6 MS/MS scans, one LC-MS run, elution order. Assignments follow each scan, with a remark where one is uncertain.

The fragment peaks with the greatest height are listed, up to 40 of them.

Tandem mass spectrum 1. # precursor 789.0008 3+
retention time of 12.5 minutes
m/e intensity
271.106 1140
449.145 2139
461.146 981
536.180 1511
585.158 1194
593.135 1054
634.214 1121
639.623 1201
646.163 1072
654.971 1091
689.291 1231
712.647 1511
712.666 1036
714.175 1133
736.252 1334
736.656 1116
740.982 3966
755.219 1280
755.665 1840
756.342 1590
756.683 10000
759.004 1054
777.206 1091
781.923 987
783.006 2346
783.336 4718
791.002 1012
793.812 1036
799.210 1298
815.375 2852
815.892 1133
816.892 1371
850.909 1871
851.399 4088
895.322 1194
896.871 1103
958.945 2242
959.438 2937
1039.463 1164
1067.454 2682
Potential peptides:
#1 GSSGC[Carbamidomethyl]SEAGGAGHEEGRAS[Phospho]PLRR (90%)
Calculated monoisotopic mass: 2364.0026 Da
Precursor error: -9.3 ppm
Cleavages seen: 6 of 22
Neutral mass: 2363.981 Da
Annotation:
mz,ion
815.375,y15++
850.909,y16++
958.945,y18++
1067.454,y20++
449.145,b5
536.180,b6
736.252,b8
793.812,b17++
271.106,b4-H2O
756.342,parent-H3PO4+++
783.006,parent-H2O+++
783.336,parent-NH3+++

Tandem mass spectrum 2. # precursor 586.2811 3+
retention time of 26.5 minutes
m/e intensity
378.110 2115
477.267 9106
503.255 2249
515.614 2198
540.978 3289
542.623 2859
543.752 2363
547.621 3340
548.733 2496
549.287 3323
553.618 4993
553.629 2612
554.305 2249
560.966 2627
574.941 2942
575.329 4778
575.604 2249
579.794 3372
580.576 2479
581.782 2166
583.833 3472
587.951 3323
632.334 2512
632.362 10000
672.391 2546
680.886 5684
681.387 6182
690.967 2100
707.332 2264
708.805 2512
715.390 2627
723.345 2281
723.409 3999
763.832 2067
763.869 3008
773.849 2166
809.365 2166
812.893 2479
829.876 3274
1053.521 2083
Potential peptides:
#1 VLQPHPVT[Phospho]PSDTETR (40%)
#2 VLQPHPVTPS[Phospho]DTETR (10%)
#3 ETLEM[Oxidation]FSDDIEKRK (5%)
Neutral mass: 1755.821 Da
Annotation (best match):
mz,ion
708.805,y12++
575.329,b5
672.391,b6
763.832,y13-H2O++
553.618,parent-H3PO4+++

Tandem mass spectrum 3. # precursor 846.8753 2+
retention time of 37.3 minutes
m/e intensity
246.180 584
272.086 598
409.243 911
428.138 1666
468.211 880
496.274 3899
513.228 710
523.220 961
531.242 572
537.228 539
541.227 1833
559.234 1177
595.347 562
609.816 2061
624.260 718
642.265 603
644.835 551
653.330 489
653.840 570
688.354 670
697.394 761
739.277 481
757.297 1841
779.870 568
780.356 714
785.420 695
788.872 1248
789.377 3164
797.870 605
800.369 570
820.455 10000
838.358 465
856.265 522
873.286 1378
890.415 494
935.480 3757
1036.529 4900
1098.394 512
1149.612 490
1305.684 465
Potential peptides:
#1 DSSSS[Phospho]LTDPQVSYVK (70%)
#2 DSSS[Phospho]SLTDPQVSYVK (15%)
#3 DSS[Phospho]SSLTDPQVSYVK (10%)
#4 DS[Phospho]SSSLTDPQVSYVK (5%)
Neutral mass: 1691.736 Da
Annotation (best match):
mz,ion
246.180,y2
409.243,y3
496.274,y4
595.347,y5
820.455,y7
935.480,y8
1036.529,y9
1149.612,y10
873.286,b8
1098.394,b10
609.816,y11-H3PO4++
653.330,y12-H3PO4++
780.356,y14-H2O++
272.086,b3-H2O
559.234,b6-H3PO4
838.358,parent-NH3++

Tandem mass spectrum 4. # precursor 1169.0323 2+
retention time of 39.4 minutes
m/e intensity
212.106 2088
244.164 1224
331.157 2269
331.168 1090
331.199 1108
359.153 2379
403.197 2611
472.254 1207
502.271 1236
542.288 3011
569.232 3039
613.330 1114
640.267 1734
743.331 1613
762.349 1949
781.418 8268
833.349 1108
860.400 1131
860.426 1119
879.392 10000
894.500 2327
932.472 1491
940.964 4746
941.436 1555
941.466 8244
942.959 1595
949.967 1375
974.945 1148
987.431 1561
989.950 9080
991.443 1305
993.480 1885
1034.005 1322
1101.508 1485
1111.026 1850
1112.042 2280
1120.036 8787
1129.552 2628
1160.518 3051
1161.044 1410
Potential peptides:
#1 ATGEPGTFVC[Carbamidomethyl]TSHLPAAAS[Phospho]ASPK (55%)
#2 ATGEPGTFVC[Carbamidomethyl]TSHLPAAASAS[Phospho]PK (45%)
Neutral mass: 2336.050 Da
Annotation (best match):
mz,ion
244.164,y2
331.199,y3
569.232,y5
640.267,y6
879.392,y9
1129.552,y11
941.436,y18++
989.950,y19++
359.153,b4
860.426,b9
542.288,y6-H3PO4
613.330,y7-H3PO4
781.418,y9-H3PO4
894.500,y10-H3PO4
940.964,y19-H3PO4++
1034.005,y21-H3PO4++
212.106,b3-H2O
743.331,b8-H2O
1120.036,parent-H3PO4++
1160.518,parent-NH3++
403.197,int. PGTF
941.466,y19-H3PO4++ 13C

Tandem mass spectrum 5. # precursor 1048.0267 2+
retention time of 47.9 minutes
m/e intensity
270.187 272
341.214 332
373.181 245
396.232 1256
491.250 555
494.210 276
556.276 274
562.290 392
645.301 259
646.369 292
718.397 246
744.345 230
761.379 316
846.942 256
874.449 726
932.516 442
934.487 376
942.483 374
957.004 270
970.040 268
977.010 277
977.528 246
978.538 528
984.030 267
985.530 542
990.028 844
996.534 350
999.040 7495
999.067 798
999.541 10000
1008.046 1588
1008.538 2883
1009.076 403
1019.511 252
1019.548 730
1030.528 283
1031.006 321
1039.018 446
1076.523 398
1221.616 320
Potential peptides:
#1 LRGS[Phospho]GPLLSDSGSLLATGSAR (90%)
Calculated monoisotopic mass: 2094.0470 Da
Precursor error: -3.9 ppm
Cleavages seen: 8 of 20
Neutral mass: 2094.039 Da
Annotation:
mz,ion
491.250,y5
562.290,y6
932.516,y10
1019.548,y11
1221.616,y13
270.187,b2
494.210,b4
761.379,b7
874.449,b8
1076.523,b10
373.181,y4-NH3
942.483,y20-H3PO4++
396.232,b4-H3PO4
744.345,b7-NH3
978.538,b10-H3PO4
645.301,b13-H2O++
718.397,b15-H3PO4++
999.040,parent-H3PO4++
1039.018,parent-H2O++
999.541,parent-H3PO4++ 13C

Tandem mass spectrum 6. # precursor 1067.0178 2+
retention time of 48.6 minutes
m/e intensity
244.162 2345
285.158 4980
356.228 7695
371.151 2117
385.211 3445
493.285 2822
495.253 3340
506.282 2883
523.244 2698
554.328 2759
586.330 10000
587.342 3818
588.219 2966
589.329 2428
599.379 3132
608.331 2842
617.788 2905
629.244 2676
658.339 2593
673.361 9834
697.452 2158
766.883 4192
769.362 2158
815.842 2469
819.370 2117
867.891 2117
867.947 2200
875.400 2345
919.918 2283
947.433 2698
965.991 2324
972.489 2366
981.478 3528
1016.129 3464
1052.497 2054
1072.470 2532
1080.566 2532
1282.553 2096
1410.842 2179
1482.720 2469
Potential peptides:
#1 GLNVIGASDQS[Phospho]PLQSPSNLR (85%)
#2 GLNVIGAS[Phospho]DQSPLQSPSNLR (5%)
Calculated monoisotopic mass: 2132.0263 Da
Precursor error: -2.5 ppm
Cleavages seen: 4 of 19
Neutral mass: 2132.021 Da
Annotation (best match):
mz,ion
586.330,y5
673.361,y6
285.158,b3
554.328,b6
1080.566,y10-H3PO4

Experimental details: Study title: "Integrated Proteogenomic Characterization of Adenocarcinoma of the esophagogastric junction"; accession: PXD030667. Taxonomy: Homo sapiens. The proteins underwent trypsin digestion. Note that the instrument was autoflex.